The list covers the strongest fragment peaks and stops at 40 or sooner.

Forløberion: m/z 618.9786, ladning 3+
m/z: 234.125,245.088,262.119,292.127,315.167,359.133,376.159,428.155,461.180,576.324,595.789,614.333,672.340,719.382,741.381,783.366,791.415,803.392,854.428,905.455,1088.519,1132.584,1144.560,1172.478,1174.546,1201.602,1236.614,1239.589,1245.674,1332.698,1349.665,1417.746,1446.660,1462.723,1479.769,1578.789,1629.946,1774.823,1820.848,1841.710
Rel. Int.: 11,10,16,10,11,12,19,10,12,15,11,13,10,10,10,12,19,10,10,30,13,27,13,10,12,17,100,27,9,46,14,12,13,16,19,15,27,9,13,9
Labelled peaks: 576.324 -> y5; 791.415 -> y7 +TN; 905.455 -> y8 +N; 1132.584 -> y10 +NL; 1245.674 -> y11 +L; 1332.698 -> y12 +S; 1479.769 -> y13 +F; 854.428 -> y15²⁺ +NN; 262.119 -> b2 +FN; 376.159 -> b3 +N; 614.333 -> y11-H2O²⁺; 1462.723 -> y13-NH3; 245.088 -> b2-NH3; 359.133 -> b3-NH3; 234.125 -> a2; 315.167 -> SLN internal
What it could be:
- FNNFSLNLNTNHGHIL (0.99)
Elemental formula: C83H123N25O24 | Precursor mass error: -1.8 ppm | Backbone bonds with an ion: 9 of 15 | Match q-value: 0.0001 | Precursor neutral mass: 1853.914 Da | Peptide ends: one end was not made by the enzyme | Order not shown by the fragments: N7-L8, T10-N11, H12-L16

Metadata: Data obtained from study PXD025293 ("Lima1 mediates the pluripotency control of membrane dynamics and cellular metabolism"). The sample originates from Mus musculus. Recorded for this sample: treatment: proximity-dependent biotinylation of Lima1 interactors; extract: anti-biotin antibody enrichment of biotinylated peptides. Peptides were produced with trypsin as the protease. Measured on timsTOF Pro. Note that fragments of known charge are reported as if singly charged.